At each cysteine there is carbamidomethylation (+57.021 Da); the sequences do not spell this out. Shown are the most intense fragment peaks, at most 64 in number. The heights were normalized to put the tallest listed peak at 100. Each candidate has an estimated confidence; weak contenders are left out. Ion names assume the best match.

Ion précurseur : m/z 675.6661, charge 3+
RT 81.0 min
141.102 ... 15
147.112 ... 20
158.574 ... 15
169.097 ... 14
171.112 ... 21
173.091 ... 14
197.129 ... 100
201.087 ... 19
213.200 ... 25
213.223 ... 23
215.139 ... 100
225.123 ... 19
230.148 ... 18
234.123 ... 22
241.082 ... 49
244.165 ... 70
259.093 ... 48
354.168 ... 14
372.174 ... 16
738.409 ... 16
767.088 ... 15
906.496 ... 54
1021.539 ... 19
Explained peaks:
147.112: y1
215.139: a2
225.123: b2-H2O
354.168: b3-H2O
372.174: b3
738.409: y7
906.496: y9
Potential peptides:
* ELEELNFEDPAASGFTKK, 0.90
Modified residues: none
Chemical formula: C90H137N21O32
Theoretical neutral mass: 2023.9739 Da
Error: +1.3 ppm
Matched intensity: 33%
Bond coverage: 4 of 17
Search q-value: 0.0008
Neutral mass: 2023.976 Da

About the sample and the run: The biological source of the sample is Microbacterium sp. LEw-1055. Experimental condition: strain: Viu22. Proteolysis was carried out with trypsin. The instrument used was Q Exactive HF.